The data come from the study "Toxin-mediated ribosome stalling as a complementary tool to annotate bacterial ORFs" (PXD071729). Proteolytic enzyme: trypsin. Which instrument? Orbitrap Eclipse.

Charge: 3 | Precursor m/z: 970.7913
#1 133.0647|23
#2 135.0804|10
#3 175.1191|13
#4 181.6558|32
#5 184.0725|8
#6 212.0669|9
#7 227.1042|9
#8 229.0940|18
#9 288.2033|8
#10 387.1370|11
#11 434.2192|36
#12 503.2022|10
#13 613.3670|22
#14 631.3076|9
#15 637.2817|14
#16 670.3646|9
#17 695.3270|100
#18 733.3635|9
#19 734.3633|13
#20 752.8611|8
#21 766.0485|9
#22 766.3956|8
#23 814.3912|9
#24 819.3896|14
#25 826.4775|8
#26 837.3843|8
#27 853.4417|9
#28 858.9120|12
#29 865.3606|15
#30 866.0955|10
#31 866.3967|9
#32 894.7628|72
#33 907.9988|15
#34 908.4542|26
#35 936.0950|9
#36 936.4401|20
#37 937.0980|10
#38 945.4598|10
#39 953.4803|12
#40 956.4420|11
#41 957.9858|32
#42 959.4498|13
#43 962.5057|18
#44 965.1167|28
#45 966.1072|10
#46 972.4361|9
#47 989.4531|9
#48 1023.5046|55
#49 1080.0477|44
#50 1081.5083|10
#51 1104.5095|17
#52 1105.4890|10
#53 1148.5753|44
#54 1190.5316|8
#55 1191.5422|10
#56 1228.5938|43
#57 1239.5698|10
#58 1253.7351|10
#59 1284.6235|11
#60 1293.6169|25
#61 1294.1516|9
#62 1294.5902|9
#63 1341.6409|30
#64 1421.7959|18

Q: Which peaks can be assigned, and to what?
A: 175.12 is y1, 212.07 is b2-NH3, 227.10 is internal PE, 229.09 is b2, 387.14 is internal PEC(cam), 434.22 is y3, 637.28 is internal PEC(cam)HL, 695.33 is y11++, 858.91 is y14++, 865.36 is b7, 894.76 is y22+++, 908.45 is y15++, 957.99 is y16++, 965.12 is prec-NH3+++, 1023.50 is y17++, 1080.05 is y18++, 1081.51 is b18++, 1104.51 is y9, 1148.58 is y19++, 1228.59 is y20++, 1341.64 is y22++

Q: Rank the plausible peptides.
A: NNPEC(cam)HLMVVLVDERPEEVTDMQR 99%